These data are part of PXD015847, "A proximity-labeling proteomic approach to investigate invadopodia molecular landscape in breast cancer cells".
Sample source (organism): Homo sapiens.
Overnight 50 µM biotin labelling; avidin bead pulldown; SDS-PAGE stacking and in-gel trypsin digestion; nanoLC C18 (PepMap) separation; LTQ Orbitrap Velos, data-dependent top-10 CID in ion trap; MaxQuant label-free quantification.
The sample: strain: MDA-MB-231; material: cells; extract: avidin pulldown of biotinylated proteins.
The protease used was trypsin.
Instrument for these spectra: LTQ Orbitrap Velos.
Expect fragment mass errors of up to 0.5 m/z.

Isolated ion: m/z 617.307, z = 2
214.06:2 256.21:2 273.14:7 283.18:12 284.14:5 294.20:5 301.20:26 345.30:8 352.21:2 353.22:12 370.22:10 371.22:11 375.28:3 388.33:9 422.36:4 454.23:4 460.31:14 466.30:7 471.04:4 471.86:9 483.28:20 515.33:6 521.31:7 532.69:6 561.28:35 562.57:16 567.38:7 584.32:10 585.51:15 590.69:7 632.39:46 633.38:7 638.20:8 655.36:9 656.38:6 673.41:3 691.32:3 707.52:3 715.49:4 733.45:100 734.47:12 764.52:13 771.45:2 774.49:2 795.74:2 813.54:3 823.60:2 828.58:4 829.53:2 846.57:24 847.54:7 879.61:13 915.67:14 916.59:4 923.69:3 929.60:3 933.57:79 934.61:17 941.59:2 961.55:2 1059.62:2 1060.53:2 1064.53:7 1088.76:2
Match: [Carbamidomethyl]-NESLTATDGLR
Conf.: 40%
Lower-ranked matches: NE[Carbamidomethyl]SLTATDGLR (prob. 30%)
The fragments leave the site open.
Measured neutral mass: 1232.599 Da
Peak annotations (first sequence):
a(2)+	273.14
b(2)-H2O+	283.18
b(2)+	301.20
y(3)+	345.30
b(3)-H2O+	370.22
b(3)-NH3+	371.22
b(3)+	388.33
y(4)+	460.31
b(4)-H2O+	483.28
y(5)+	561.28
b(5)-H2O+	584.32
y(6)+	632.39
y(6)+ isotope	633.38
b(6)-H2O+	655.36
b(6)+	673.41
y(7)-H2O+	715.49
y(7)+	733.45
y(7)+ isotope	734.47
b(7)+	774.49
y(8)-H2O+	828.58
y(8)+	846.57
y(8)+ isotope	847.54
y(9)+	933.57
y(9)+ isotope	934.61
b(10)+	1059.62
b(10)+ isotope	1060.53